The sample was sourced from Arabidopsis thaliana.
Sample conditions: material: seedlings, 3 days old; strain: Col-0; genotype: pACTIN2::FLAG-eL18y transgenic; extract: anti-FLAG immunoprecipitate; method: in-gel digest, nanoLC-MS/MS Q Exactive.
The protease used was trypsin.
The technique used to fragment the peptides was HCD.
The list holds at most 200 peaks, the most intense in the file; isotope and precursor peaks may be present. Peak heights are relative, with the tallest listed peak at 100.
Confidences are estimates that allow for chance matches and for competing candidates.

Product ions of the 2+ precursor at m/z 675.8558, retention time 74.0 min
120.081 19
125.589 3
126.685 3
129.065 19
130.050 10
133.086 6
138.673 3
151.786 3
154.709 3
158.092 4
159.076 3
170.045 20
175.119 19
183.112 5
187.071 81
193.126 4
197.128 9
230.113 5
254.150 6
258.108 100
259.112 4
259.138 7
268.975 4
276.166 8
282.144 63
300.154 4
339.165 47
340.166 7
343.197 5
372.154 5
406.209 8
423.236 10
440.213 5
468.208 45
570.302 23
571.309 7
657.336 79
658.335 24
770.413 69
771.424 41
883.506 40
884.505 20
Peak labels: 175.119 y1 +R, 276.166 y2 +T, 423.236 y3 +F, 570.302 y4 +F, 657.336 y5 +S, 770.413 y6 +L, 883.506 y7 +I, 282.144 b3 +(pyro)-QVA, 339.165 b4 +G, 468.208 b5 +E, 158.092 y1-NH3, 259.138 y2-NH3, 406.209 y3-NH3, 183.112 a2, 254.150 a3, 440.213 a5, 129.065 internal AG, 159.076 internal GE-CO, 187.071 internal GE, 258.108 internal AGE, 300.154 internal GEI, 120.081 F immonium, 259.112 internal AGE 13C, 340.166 b4 13C, 571.309 y4 13C, 658.335 y5 13C, 884.505 y7 13C
Peptide call: (pyro)-QVAGEILSFFTR - 0.99
Theoretical neutral mass: 1349.6980 Da | Share of listed intensity explained: 85% | Backbone bonds with an ion: 9 of 11 | Observed mass: 1349.697 Da | Order taken from the database: Q1-A3